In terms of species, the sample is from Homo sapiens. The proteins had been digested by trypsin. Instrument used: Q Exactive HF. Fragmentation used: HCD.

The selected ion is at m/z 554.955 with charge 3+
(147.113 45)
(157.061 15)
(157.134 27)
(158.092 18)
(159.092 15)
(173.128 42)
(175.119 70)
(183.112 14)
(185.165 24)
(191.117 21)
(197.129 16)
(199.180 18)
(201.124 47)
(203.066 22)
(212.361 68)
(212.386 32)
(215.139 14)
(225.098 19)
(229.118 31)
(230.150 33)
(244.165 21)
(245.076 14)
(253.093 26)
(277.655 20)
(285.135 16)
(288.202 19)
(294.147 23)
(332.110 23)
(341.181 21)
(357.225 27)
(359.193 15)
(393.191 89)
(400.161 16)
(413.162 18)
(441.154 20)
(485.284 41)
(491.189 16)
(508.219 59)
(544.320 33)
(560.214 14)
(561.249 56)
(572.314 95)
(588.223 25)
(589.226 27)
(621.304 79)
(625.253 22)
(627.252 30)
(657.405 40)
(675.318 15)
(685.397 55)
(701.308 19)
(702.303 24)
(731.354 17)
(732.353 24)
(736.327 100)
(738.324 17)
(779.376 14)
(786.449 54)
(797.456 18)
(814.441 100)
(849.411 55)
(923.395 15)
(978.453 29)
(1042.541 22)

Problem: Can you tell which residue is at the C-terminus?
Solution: Arginine, i.e. R.

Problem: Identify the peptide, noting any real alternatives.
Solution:
1) RTVQSLEIDLDSMR (very strong, 99%)

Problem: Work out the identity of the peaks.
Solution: 158.092 is y1-NH3, 173.128 is internal TV-CO, 175.119 is y1, 183.112 is internal TV-H2O, 201.124 is internal TV, 203.066 is internal DS, 229.118 is internal ID, 277.655 is b5-H2O²⁺, 357.225 is b3, 393.191 is y3, 485.284 is b4, 491.189 is y4-NH3, 508.219 is y4, 544.320 is a5, 572.314 is b5, 621.304 is y5, 657.405 is a6, 685.397 is b6, 736.327 is y6, 786.449 is a7, 814.441 is b7, 849.411 is y7, 978.453 is y8, 1042.541 is b9

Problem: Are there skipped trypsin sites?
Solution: 1, after R1.

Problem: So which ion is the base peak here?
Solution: The peak at m/z 814.441 belongs to b7, i.e. the first 7 residues (RTVQSLE), charge 1+.

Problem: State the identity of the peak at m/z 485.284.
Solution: The annotation at m/z 485.284 is b4, which stands for the first 4 residues (RTVQ), charge 1+.

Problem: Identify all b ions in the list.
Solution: b3, b4, b5, b6, b7 and b9.